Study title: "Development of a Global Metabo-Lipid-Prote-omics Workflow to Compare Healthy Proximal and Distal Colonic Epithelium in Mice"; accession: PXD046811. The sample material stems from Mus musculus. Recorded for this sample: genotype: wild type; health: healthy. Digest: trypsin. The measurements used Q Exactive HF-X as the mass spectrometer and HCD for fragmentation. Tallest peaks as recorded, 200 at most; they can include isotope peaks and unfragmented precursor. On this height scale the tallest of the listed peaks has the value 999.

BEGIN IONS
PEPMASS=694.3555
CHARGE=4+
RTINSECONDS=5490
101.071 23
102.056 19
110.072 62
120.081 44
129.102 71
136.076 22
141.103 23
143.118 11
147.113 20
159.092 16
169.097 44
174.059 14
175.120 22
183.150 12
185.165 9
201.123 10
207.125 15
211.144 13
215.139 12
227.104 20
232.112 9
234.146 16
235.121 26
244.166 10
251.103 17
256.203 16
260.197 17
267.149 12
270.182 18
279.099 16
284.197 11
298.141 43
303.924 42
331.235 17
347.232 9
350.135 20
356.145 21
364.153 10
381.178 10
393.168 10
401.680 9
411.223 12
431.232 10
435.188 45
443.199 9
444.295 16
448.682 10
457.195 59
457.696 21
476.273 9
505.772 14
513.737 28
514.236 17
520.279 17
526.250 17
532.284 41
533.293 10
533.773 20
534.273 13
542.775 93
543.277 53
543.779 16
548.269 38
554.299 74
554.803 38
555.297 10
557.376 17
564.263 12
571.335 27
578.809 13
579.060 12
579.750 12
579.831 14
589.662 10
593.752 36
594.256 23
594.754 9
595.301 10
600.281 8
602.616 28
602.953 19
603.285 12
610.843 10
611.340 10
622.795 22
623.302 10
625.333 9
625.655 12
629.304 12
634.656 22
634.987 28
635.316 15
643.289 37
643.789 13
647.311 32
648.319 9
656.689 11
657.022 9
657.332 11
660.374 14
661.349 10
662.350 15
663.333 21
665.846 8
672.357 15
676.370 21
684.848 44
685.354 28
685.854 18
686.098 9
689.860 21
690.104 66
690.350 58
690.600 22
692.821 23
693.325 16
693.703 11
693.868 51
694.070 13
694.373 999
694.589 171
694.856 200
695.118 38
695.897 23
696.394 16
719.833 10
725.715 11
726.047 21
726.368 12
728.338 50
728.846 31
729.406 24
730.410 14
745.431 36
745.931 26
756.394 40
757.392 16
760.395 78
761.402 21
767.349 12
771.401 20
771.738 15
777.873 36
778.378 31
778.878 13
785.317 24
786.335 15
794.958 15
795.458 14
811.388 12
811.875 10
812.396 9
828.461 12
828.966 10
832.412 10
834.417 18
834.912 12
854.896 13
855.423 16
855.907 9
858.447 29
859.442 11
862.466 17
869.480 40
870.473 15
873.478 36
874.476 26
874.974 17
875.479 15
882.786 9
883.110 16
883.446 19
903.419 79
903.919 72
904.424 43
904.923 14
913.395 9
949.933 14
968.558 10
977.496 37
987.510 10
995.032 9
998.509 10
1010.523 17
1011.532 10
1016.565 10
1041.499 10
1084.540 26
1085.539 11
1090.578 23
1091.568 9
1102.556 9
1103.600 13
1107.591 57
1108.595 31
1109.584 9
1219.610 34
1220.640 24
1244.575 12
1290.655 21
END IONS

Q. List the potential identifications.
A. KTC[Carbamidomethyl]EEHQLC[Carbamidomethyl]VVAVLPHILDTGAAGR, probability 0.99

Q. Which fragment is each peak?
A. 101.071 is imm. Q, 102.056 is imm. E, 110.072 is imm. H, 175.120 is y1, 270.182 is int VVA, 284.197 is int AVL, 393.168 is b6++, 431.232 is y5, 448.682 is b7-NH3++, 457.195 is b7++, 457.696 is b7++ 13C, 505.772 is y10++, 513.737 is b8++, 514.236 is b8++ 13C, 532.284 is y6, 554.299 is y11++, 554.803 is y11++ 13C, 593.752 is b9++, 594.256 is b9++ 13C, 594.754 is b9++ 13C2, 610.843 is y12++, 611.340 is y12++ 13C, 629.304 is y7-H2O, 634.656 is b16+++, 634.987 is b16+++ 13C, 635.316 is b16+++ 13C2, 643.289 is b10++, 643.789 is b10++ 13C, 647.311 is y7, 648.319 is y7 13C, 660.374 is y13++, 689.860 is prec-H2O++++, 690.104 is prec-NH3++++, 690.350 is prec-NH3++++ 13C, 690.600 is prec-NH3++++ 13C2, 719.833 is b12-NH3++, 728.338 is b12++, 728.846 is b12++ 13C, 745.431 is y15++, 745.931 is y15++ 13C, 760.395 is y8, 761.402 is y8 13C, 777.873 is b13++, 778.378 is b13++ 13C, 778.878 is b13++ 13C2, 785.317 is b6, 794.958 is y16++, 795.458 is y16++ 13C, 834.417 is b14++, 834.912 is b14++ 13C, 873.478 is y9, 874.476 is y9 13C, 875.479 is y9 13C2, 1107.591 is y11, 1108.595 is y11 13C

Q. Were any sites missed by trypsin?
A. Missed cleavage count: 1; located after K1.

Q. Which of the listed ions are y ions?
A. y1, y5, y6, y7, y8, y9, y10, y11, y12, y13, y15 and y16.